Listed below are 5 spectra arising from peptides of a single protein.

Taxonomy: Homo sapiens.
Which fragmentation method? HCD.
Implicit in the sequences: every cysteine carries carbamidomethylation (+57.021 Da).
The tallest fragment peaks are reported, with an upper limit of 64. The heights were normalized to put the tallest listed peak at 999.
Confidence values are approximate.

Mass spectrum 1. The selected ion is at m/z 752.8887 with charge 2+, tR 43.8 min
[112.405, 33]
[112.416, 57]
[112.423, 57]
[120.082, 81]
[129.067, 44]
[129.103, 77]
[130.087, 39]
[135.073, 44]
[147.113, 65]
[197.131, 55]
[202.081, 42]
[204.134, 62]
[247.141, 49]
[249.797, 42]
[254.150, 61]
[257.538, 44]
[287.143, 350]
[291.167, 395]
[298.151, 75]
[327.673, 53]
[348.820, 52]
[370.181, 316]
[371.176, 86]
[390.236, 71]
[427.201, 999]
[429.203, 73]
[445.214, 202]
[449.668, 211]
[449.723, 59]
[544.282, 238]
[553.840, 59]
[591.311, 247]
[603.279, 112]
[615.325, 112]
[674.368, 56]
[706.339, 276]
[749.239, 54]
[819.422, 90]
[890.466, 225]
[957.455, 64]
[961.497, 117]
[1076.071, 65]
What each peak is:
mz,ion
147.113,y1
204.134,y2
291.167,y3
390.236,y4
591.311,y6
706.339,y7
819.422,y8
890.466,y9
961.497,y10
287.143,b2
445.214,b4
544.282,b5
615.325,b6
129.103,y1-H2O
130.087,y1-NH3
370.181,b3-H2O
427.201,b4-H2O
202.081,internal SN
Best hit: [Acetyl]-MITGVAALDSNVSGK - firm, 99%

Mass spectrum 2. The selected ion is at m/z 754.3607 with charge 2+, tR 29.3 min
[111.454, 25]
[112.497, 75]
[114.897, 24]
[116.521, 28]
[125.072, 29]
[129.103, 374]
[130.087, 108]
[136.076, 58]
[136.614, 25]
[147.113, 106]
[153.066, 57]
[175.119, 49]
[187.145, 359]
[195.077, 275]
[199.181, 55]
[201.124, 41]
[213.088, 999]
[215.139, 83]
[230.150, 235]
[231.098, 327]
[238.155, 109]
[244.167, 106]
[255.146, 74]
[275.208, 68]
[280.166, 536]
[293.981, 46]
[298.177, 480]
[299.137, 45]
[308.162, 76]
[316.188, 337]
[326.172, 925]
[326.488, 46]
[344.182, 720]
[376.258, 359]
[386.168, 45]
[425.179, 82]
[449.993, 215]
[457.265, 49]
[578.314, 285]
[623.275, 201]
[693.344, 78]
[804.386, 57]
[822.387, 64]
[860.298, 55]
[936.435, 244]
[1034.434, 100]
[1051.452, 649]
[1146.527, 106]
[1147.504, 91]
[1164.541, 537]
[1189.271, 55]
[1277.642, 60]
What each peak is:
mz,ion
147.113,y1
275.208,y2
376.258,y3
578.314,y5
693.344,y6
822.387,y7
936.435,y8
1051.452,y9
1164.541,y10
1277.642,y11
231.098,b2
344.182,b3
457.265,b4
129.103,y1-H2O
130.087,y1-NH3
804.386,y7-H2O
1034.434,y9-NH3
1146.527,y10-H2O
1147.504,y10-NH3
213.088,b2-H2O
326.172,b3-H2O
316.188,a3
187.145,internal TI-CO
215.139,internal TI
230.150,internal TK
Best hit: [Acetyl]-STILDNEDSDTKK - firm, 99%

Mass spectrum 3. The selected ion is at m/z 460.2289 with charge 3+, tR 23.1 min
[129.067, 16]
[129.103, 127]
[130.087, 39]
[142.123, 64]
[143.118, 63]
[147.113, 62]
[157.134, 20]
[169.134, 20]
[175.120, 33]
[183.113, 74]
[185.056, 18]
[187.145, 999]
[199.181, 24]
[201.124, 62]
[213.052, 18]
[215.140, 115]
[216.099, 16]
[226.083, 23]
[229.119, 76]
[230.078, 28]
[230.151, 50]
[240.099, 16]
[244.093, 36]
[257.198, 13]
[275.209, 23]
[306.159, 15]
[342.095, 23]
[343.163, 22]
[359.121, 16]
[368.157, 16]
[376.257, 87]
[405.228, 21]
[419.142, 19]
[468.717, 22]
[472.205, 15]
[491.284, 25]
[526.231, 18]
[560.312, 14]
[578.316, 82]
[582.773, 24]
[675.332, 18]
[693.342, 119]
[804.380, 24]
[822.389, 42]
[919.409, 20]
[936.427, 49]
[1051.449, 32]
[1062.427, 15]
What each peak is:
mz,ion
147.113,y1
275.209,y2
376.257,y3
491.284,y4
578.316,y5
693.342,y6
822.389,y7
936.427,y8
468.717,y8(2+)
1051.449,y9
526.231,y9(2+)
582.773,y10(2+)
215.140,b2
129.103,y1-H2O
130.087,y1-NH3
257.198,y2-H2O
675.332,y6-H2O
804.380,y7-H2O
919.409,y8-NH3
187.145,a2
201.124,internal LD-CO
216.099,internal NE-CO
226.083,internal NE-H2O
229.119,internal LD
230.078,internal DN
230.151,internal TK
244.093,internal NE
343.163,internal LDN
359.121,internal DNE
419.142,internal DSDT
472.205,internal LDNE
Best hit: TILDNEDSDTKK - firm, 99%

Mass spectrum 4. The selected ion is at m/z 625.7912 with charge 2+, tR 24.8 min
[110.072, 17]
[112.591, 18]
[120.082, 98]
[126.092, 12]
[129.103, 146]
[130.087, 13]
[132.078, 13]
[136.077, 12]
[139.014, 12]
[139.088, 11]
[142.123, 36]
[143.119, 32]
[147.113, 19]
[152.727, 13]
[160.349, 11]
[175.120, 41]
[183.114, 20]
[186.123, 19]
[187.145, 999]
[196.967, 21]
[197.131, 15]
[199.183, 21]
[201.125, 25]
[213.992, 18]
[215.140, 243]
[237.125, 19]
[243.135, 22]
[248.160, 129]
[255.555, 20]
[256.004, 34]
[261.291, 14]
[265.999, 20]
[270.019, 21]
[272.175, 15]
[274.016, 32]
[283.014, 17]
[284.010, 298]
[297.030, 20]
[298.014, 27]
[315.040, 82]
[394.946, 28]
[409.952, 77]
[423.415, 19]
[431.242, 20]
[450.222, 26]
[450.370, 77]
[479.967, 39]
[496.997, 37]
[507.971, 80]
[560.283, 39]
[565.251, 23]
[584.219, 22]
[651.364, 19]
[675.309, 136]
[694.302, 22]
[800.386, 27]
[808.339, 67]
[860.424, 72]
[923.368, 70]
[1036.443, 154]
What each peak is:
mz,ion
147.113,y1
248.160,y2
450.222,y4
565.251,y5
694.302,y6
808.339,y7
923.368,y8
1036.443,y9
215.140,b2
129.103,y1-H2O
130.087,y1-NH3
197.131,b2-H2O
187.145,a2
Best hit: TILDNEDSDTK - firm, 99%

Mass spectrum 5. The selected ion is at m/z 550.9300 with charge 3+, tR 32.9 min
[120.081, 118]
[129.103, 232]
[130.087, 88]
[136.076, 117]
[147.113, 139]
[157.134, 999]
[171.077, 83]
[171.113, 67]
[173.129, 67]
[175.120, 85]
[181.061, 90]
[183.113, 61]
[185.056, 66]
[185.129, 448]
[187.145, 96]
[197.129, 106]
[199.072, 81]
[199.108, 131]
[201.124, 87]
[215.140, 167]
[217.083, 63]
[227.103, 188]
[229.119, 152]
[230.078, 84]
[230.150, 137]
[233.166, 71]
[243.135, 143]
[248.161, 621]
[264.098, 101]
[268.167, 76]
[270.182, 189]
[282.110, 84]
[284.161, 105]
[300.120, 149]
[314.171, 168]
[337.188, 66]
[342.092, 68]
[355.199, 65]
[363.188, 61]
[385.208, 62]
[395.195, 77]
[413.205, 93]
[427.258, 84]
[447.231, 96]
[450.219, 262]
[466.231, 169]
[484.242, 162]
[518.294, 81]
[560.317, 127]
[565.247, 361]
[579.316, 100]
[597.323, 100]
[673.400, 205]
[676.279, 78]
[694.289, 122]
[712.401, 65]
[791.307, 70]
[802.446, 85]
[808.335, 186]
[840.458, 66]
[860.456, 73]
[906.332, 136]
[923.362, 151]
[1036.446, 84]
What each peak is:
mz,ion
147.113,y1
248.161,y2
363.188,y3
450.219,y4
565.247,y5
694.289,y6
808.335,y7
923.362,y8
1036.446,y9
185.129,b2
314.171,b3
129.103,y1-H2O
130.087,y1-NH3
230.150,y2-H2O
676.279,y6-H2O
791.307,y7-NH3
906.332,y8-NH3
484.242,b5-H2O
597.323,b6-H2O
157.134,a2
187.145,internal TI-CO
197.129,internal TI-H2O
199.072,internal ES-H2O
201.124,internal LD-CO
215.140,internal TI
217.083,internal ES
229.119,internal LD
230.078,internal DN
243.135,internal LE
Best hit: ALESTILDNEDSDTK - firm, 99%

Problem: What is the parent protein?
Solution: Excitatory amino acid transporter 3 (SLC1A1, P43005).

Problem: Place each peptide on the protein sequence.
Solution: MITGVAALDSNVSGK (75-89), ALESTILDNEDSDTK (486-500), STILDNEDSDTKK (489-501), TILDNEDSDTK (490-500), TILDNEDSDTKK (490-501).

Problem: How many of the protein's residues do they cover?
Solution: The covered part amounts to 31 of 524 residues (6%).